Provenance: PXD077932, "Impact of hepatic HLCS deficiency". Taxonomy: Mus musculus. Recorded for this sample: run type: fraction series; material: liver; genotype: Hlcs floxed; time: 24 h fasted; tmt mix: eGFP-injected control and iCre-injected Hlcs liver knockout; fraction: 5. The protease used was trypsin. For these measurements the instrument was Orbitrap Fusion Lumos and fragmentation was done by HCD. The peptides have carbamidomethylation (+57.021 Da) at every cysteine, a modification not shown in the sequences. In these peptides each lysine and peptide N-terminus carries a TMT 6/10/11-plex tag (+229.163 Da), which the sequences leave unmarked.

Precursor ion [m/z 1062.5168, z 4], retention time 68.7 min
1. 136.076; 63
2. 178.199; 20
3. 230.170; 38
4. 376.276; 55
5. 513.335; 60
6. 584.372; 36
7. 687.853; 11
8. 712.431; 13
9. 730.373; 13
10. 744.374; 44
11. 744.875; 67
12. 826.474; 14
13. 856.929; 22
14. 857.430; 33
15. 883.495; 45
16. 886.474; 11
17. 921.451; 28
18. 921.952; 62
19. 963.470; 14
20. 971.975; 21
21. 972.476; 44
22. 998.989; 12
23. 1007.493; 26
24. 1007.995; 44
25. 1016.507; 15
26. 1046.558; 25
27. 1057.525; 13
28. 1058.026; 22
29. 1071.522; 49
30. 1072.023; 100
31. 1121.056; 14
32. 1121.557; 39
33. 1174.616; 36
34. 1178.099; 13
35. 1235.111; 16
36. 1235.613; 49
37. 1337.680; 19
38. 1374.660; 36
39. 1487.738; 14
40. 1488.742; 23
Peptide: QGWERPGWFNPQETAQVLDYDYYGAYGNQAHK
Match probability: 0.99
Modified residues: only the fixed ones
Elemental formula: C189[13C]8H274N48[15N]2O56
Error: +1.0 ppm
Backbone bonds with an ion: 19 of 31
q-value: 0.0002
Measured neutral mass: 4246.038 Da
Residues the ladder does not order: Q1-E4, P6-N10, P11-Q12, L18-D19, Y20-Y22, G24-A25
Assigned peaks: 136.076 = immonium Y | 230.170 = cleaved tag | 376.276 = y1+ | 513.335 = y2+ | 584.372 = y3+ | 712.431 = y4+ | 730.373 = b4+ | 744.374 = b10++ | 744.875 = b10++ iso1 | 826.474 = y5+ | 856.929 = b12++ | 857.430 = b12++ iso1 | 883.495 = y6+ | 886.474 = b5+ | 921.451 = b13++ | 963.470 = b14-NH3++ | 971.975 = b14++ | 972.476 = b14++ iso1 | 998.989 = b15-NH3++ | 1007.493 = b15++ | 1007.995 = b15++ iso1 | 1046.558 = y7+ | 1071.522 = b16++ | 1072.023 = b16++ iso1 | 1121.056 = b17++ | 1174.616 = y9+ | 1235.111 = b19++ | 1337.680 = y10+ | 1487.738 = b10+ | 1488.742 = b10+ iso1